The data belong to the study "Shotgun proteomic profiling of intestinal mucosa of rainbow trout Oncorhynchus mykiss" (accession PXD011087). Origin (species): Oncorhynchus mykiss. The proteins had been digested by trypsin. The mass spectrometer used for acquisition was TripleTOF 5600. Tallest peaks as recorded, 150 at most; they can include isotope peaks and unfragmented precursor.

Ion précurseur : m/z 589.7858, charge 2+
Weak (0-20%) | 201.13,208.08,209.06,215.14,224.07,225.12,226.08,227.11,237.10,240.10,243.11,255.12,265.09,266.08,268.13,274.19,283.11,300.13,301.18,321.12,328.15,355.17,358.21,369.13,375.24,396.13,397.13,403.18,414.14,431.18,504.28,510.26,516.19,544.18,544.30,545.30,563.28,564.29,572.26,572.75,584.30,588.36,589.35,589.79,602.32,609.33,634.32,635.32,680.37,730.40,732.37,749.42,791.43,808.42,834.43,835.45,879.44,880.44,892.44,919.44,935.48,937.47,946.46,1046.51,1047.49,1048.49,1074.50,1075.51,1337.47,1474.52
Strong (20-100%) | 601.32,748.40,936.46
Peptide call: NQGMFPETVR
Posterior probability: 99%
Other possibilities: none found
Monoisotopic mass: 1177.5550 Da
Intensity explained: 68%
Protein match: Peroxisomal multifunctional enzyme type 2 (hsd17b4, A0A8C7SNU0)
Residues: 261-270
Taxon: Oncorhynchus mykiss
Precursor neutral mass: 1177.557 Da
Assigned peaks: 936.46 [y(8)]; 601.32 [y(5)]; 748.40 [y(6)]; 937.47 [y(8) iso1]; 243.11 [b(2)]; 879.44 [y(7)]; 300.13 [b(3)]; 375.24 [y(3)]; 226.08 [b(2)-NH3]; 584.30 [y(5)-NH3]; 283.11 [b(3)-NH3]; 328.15 [int. PET]; 431.18 [b(4)]; 1047.49 [y(9)-NH3]; 602.32 [y(5) iso1]; 403.18 [a(4)]; 358.21 [y(3)-NH3]; 880.44 [y(7) iso1]; 919.44 [y(8)-NH3]; 414.14 [b(4)-NH3]; 274.19 [y(2)]; 504.28 [y(4)]; 730.40 [y(6)-H2O]; 1046.51 [y(9)-H2O]; 1048.49 [y(9)-NH3 iso1]